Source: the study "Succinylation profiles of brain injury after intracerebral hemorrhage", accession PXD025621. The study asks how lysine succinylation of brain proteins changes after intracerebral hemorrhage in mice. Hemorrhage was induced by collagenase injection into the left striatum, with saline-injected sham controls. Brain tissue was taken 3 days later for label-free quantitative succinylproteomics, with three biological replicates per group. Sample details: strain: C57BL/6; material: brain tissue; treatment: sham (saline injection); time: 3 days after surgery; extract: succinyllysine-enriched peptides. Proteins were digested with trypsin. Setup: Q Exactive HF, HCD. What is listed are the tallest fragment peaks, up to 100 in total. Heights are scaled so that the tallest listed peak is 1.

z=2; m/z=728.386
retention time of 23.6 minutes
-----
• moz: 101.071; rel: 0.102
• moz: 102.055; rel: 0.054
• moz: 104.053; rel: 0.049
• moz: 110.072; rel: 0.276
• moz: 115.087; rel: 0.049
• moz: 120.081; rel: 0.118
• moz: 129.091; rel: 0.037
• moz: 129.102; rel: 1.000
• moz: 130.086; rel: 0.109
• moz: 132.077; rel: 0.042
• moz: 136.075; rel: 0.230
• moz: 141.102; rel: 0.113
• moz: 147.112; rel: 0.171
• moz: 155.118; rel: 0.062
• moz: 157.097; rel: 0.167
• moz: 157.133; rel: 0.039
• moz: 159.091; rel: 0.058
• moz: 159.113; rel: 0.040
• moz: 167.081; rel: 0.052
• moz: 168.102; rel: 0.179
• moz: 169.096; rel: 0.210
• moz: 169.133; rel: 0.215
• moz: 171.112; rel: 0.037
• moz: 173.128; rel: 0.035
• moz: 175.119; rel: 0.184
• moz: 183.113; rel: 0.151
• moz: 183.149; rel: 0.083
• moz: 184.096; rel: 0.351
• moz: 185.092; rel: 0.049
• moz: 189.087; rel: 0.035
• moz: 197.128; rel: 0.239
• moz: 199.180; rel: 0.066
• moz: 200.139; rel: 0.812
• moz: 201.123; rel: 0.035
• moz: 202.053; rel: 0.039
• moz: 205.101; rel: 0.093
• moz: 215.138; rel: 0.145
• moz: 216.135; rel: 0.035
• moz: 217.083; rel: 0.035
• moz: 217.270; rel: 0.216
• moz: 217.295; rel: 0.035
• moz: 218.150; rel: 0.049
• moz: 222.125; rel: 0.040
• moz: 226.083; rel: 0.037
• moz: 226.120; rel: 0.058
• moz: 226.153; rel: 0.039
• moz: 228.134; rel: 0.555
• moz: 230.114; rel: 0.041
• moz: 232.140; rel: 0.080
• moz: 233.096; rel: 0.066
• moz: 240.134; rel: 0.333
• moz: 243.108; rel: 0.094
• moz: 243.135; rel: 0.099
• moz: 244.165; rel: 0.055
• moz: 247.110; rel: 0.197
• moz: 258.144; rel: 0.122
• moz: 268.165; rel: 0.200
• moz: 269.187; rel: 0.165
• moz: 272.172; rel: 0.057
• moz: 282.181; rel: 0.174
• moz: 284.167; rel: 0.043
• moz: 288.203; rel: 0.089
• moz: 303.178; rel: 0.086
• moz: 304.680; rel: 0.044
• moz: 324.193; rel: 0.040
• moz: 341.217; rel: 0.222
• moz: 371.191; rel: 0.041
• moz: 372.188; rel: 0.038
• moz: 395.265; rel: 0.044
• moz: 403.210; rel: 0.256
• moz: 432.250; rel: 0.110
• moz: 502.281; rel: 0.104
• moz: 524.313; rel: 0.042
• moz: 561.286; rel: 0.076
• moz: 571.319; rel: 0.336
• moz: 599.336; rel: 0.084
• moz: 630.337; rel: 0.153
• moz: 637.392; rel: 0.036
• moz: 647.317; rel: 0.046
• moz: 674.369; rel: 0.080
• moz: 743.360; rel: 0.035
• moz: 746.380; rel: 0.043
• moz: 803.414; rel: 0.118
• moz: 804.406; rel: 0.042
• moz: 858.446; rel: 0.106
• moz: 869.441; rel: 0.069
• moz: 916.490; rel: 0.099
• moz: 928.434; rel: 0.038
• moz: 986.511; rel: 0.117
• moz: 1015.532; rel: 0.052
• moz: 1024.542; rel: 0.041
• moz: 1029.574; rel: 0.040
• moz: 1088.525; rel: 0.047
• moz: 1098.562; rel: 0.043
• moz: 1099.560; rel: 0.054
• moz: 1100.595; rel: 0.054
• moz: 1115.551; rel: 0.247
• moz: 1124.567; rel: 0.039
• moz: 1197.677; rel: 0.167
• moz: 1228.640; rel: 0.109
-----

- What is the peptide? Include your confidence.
  NLIEQK(+100.02)QVRPM (high)

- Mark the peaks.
  101.071 [Q immonium], 102.055 [E immonium], 104.053 [M immonium], 200.139 [a2], 228.134 [b2], 247.110 [y2], 324.193 [b3-NH3], 341.217 [b3], 371.191 [internal IEQ], 403.210 [y3], 502.281 [y4], 630.337 [y5], 858.446 [y6], 986.511 [y7], 1115.551 [y8], 1228.640 [y9]

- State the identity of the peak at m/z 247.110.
  The ion y2 gives the peak at m/z 247.110; it corresponds to the last 2 residues (PM), charge 1+.

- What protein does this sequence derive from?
  Haloacid dehalogenase-like hydrolase domain-containing protein 2 (Hdhd2, Q3UGR5), residues 81 to 91.